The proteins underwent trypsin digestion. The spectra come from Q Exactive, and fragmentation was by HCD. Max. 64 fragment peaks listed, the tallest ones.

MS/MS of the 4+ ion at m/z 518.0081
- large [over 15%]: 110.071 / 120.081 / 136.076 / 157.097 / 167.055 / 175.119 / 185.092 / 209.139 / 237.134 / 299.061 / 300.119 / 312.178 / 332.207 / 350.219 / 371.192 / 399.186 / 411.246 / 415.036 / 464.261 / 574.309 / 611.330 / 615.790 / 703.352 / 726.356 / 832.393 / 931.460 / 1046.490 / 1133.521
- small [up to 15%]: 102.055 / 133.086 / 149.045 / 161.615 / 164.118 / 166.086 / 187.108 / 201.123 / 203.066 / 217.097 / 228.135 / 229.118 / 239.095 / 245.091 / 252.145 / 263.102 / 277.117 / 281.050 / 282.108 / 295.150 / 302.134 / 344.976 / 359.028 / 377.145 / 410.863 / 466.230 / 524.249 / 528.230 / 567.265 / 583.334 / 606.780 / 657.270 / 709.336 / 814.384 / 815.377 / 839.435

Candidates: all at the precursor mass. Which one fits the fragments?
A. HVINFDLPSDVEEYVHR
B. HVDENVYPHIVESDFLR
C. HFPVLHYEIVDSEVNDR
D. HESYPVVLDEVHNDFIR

Option A: HVINFDLPSDVEEYVHR.

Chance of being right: 0.99
Assignments: y1 175.119 | y2 312.178 | y3 411.246 | y4 574.309 | y5 703.352 | y6 832.393 | y7 931.460 | y7²⁺ 466.230 | y8 1046.490 | y9 1133.521 | y9²⁺ 567.265 | y10²⁺ 615.790 | y10³⁺ 410.863 | b2 237.134 | b3 350.219 | b4 464.261 | b5 611.330 | b6 726.356 | b7 839.435 | y2-NH3 295.150 | y6-H2O 814.384 | y10-H2O²⁺ 606.780 | b3-H2O 332.207 | b6-NH3 709.336 | a2 209.139 | a5 583.334 | int. PS-CO 157.097 | int. PS 185.092 | int. DL-CO 201.123 | int. SD 203.066 | int. IN 228.135 | int. DL 229.118 | int. FD 263.102 | int. PSD-H2O 282.108 | int. PSD 300.119 | int. SDV 302.134 | int. NFD 377.145 | int. PSDV 399.186 | int. PSDVE 528.230 | int. PSDVEE 657.270 | Imm-E 102.055 | Imm-H 110.071 | Imm-F 120.081 | Imm-Y 136.076